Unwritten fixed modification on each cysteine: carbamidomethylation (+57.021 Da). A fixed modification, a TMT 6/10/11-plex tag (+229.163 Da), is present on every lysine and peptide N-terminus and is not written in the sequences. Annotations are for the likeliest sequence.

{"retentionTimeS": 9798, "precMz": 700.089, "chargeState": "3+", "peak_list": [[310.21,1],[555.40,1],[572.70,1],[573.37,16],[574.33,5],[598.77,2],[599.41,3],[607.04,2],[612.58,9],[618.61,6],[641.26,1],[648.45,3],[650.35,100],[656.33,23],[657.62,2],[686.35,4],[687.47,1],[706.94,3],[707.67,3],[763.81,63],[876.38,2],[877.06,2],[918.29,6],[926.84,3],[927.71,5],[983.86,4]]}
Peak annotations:
b_10++ 763.81
y_5 573.37
b_13-H2O++ 918.29
y_5 13C 574.33
b_14++ 983.86
y_6 686.35
b_9++ 706.94
b_8-H2O++ 648.45
y_6 13C 687.47
Best match: GKDNLLLTVIPETIN
ID confidence: near certain
Modifications: only the fixed ones
Bond coverage: 3 of 14
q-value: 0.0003
Source protein: Serine protease HTRA4 (HTRA4, P83105)
Residues: 462-476
Organism: Homo sapiens
Precursor neutral mass: 2097.245 Da
Order taken from the database: G1-V9, P11-I14

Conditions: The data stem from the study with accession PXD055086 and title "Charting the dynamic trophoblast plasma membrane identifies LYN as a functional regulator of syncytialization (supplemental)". The sample originates from Homo sapiens. Conditions of this sample: extract: streptavidin enrichment of proximity-biotinylated plasma membrane proteins. Proteins were cut into peptides with trypsin. The spectra come from Orbitrap Fusion Lumos, and fragmentation was by CID. The fragment scans are low resolution (about ±0.5 m/z).